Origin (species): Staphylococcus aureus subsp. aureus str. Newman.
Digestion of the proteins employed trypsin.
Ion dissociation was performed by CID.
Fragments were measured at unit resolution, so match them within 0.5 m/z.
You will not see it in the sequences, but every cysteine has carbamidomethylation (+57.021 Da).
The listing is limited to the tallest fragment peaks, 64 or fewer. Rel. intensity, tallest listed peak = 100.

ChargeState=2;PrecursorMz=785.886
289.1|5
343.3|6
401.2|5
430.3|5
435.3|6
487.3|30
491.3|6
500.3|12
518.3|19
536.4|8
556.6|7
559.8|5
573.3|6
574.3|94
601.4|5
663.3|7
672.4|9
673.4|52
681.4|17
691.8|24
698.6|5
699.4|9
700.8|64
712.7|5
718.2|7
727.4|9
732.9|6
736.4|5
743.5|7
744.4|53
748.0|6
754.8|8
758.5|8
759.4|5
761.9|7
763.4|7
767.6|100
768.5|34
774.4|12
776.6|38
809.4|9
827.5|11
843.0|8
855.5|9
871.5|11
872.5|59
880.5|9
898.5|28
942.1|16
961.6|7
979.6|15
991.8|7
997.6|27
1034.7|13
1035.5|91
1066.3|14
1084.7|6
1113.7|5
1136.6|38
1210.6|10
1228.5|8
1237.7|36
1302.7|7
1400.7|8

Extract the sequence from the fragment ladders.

The 2+ precursor at m/z 785.886 corresponds to a neutral mass of 1569.757 Da.

y series, C-terminal end first, starting from the mass of water plus a proton (19.018):
y(n) 343.3: +324.3 = a gap that this step does not resolve
y(n) 430.3: +87.0 = S
y(n) 487.3: +57.0 = G
y(n) 574.3: +87.0 = S
y(n) 673.4: +99.1 = V
y(n) 744.4: +71.0 = A
y(n) 872.5: +128.1 = K/Q
y(n) 1035.5: +163.0 = Y
y(n) 1136.6: +101.1 = T
y(n) 1237.7: +101.1 = T
y(n) 1400.7: +163.0 = Y
The last y ion falls 170.1 short of MH+, which corresponds to a gap, perhaps A + V, or G + L/I

The b series goes from the N-terminus, and its starting value is a proton (1.007):
b(n) 435.3: +434.3 = a gap that this step does not resolve
b(n) 536.4: +101.1 = T
b(n) 699.4: +163.0 = Y
b(n) 827.5: +128.1 = K/Q
b(n) 898.5: +71.0 = A
b(n) 997.6: +99.1 = V
b(n) 1228.5: +230.9 = a gap, perhaps A + C(+57.02)
Delta (MH+ - H2O - last b): 324.3 = a gap that this step does not resolve

That gives (170.1 Da)YTTY(K/Q)AVSGS(324.3 Da); these steps do not settle the rest.

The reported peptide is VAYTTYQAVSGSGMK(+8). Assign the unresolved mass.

170.1: VA, 170.106 by calculation
324.3: GMK(+8), 324.171 by calculation
Calculated mass 1569.759 Da; observed 1569.757 Da.

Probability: 99%
What each peak is:
343.3: y3
430.3: y4
435.3: b4
487.3: y5
518.3: b5-H2O
536.4: b5
559.8: y11-H2O++
574.3: y6
673.4: y7
681.4: b6-H2O
699.4: b6
700.8: y13++
727.4: y8-NH3 or y14-H2O++
736.4: y14++
744.4: y8
776.6: prec-H2O++
809.4: b7-H2O
827.5: b7
855.5: y9-NH3
872.5: y9
880.5: b8-H2O
898.5: b8
979.6: b9-H2O
997.6: b9
1035.5: y10
1136.6: y11
1210.6: b12-H2O
1228.5: b12
1237.7: y12
1400.7: y13